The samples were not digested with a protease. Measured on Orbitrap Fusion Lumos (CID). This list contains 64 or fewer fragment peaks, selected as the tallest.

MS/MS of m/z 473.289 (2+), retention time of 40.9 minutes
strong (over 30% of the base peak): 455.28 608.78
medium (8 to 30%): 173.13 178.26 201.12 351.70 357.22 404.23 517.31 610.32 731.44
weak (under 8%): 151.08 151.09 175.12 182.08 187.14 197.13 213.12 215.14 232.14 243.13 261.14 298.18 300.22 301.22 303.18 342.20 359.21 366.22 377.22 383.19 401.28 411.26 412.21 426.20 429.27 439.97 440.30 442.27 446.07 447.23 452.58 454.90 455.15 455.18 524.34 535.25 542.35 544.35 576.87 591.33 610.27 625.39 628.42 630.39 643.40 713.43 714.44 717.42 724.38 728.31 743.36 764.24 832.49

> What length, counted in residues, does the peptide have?
9 residues in total.

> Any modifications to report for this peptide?
No, none to report.

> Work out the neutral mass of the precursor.
944.563 Da. Working: subtract the proton mass 1.00728 from the m/z, then multiply by 2.

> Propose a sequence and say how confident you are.
ITTLITAGR
How sure: very strong
Runners-up: n/a

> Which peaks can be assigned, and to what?
y1 at 175.12, a2 at 187.14, b2-H2O at 197.13, b2 at 215.14, y2 at 232.14, b3-H2O at 298.18, y3 at 303.18, y7-H2O++ at 357.22, y7++ at 366.22, a4 at 401.28, y4 at 404.23, b4-H2O at 411.26, b4 at 429.27, y5 at 517.31, b5-H2O at 524.34, b5 at 542.35, b6-H2O at 625.39, y6 at 630.39, b6 at 643.40, y7-H2O at 713.43, b7 at 714.44, y7 at 731.44, y8 at 832.49

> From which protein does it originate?
Helicase MOV-10 (MOV10, Q9HCE1), residues 620 to 628.

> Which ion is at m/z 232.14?
The signal at m/z 232.14 corresponds to y2, namely the last 2 residues (GR), charge 1+.

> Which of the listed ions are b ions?
b2, b4, b5, b6 and b7.

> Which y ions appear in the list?
y1, y2, y3, y4, y5, y6, y7 and y8.